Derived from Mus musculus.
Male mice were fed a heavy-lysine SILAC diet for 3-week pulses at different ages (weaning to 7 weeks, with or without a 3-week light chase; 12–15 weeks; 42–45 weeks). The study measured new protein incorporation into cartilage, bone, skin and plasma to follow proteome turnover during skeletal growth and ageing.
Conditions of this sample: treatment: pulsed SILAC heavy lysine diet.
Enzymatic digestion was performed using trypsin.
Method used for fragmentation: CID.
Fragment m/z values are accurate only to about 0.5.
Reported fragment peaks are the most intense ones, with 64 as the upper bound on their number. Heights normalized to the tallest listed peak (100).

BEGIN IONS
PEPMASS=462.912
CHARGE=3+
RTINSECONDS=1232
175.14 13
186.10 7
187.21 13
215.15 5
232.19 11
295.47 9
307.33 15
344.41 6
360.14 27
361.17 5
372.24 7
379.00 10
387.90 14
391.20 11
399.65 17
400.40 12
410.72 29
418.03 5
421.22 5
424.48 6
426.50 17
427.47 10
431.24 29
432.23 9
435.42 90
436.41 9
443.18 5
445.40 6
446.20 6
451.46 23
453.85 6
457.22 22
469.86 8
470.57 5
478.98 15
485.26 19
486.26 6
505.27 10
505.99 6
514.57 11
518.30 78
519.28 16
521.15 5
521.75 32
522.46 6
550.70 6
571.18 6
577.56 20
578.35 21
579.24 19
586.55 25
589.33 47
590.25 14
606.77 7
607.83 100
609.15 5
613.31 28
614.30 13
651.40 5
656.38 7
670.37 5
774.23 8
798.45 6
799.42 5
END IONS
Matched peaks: [(175.14, "y1"), (232.19, "y2"), (360.14, "y3"), (431.24, "y4"), (518.30, "y5"), (589.33, "y6"), (387.90, "y8^2"), (372.24, "b4"), (485.26, "b5"), (613.31, "b6"), (307.33, "b6^2"), (670.37, "b7"), (798.45, "b8"), (399.65, "b8^2"), (435.42, "b9^2"), (478.98, "b10^2"), (514.57, "b11^2"), (578.35, "b12^2"), (215.15, "y2-NH3"), (469.86, "b10-H2O^2"), (505.27, "b11-H2O^2"), (361.17, "y3 iso1"), (432.23, "y4 iso1"), (486.26, "b5 iso1"), (519.28, "y5 iso1"), (590.25, "y6 iso1"), (614.30, "b6 iso1")]
Sequences that fit:
  RSGALQGQASAQGR - secure
Modified residues: none; Molecular formula: C54H95N23O20; Theoretical neutral mass: 1385.7124 Da; Matched intensity: 53%; Bonds covered: 10 of 13; Residues the ladder does not order: R1-A4